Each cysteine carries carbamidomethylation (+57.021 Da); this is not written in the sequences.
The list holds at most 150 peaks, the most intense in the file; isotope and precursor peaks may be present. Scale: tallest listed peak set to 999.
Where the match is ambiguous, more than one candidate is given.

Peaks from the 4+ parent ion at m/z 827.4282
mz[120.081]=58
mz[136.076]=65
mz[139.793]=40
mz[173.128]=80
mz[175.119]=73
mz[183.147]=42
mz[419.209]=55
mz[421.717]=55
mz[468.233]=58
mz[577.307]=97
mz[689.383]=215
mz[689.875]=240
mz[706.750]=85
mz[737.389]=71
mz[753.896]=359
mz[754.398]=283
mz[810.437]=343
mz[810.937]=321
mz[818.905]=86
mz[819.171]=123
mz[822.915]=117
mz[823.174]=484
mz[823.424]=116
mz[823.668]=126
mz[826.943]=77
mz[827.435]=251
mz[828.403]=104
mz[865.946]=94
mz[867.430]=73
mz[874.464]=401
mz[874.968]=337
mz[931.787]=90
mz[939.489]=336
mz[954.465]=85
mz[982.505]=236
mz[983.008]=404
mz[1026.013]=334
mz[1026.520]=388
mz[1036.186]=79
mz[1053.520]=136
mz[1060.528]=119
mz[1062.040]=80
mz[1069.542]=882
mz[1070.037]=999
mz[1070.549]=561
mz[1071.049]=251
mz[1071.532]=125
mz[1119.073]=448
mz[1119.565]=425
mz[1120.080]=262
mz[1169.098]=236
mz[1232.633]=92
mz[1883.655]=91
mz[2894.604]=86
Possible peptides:
#1 QTEELNKQVVSSSEQLQ(+0.98)SYQAEIIELRR 0.45
#2 QTEELNKQVVSSSEQLQSYQ(+0.98)AEIIELRR 0.40
Localization is not certain.
Measured neutral mass: 3305.684 Da
Identified fragments, taking the likeliest candidate: 175.119 [y1] | 689.383 [y11++] | 753.896 [y12++] | 810.437 [y13++] | 874.464 [y14++] | 982.505 [y16++] | 1026.013 [y17++] | 1069.542 [y18++] | 1119.073 [y19++] | 1232.633 [y21++] | 865.946 [y14-NH3++] | 1060.528 [y18-H2O++] | 954.465 [b8-NH3] | 1053.520 [b9-NH3] | 822.915 [parent-H2O++++] | 823.174 [parent-NH3++++] | 136.076 [imm. Y] | 754.398 [y12++ iso1] | 810.937 [y13++ iso1] | 823.424 [parent-NH3++++ iso1] | 823.668 [parent-NH3++++ iso2] | 874.968 [y14++ iso1] | 983.008 [y16++ iso1] | 1026.520 [y17++ iso1] | 1070.037 [y18++ iso1] | 1119.565 [y19++ iso1]

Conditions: The sample was sourced from Homo sapiens. Precursor fragmentation: HCD.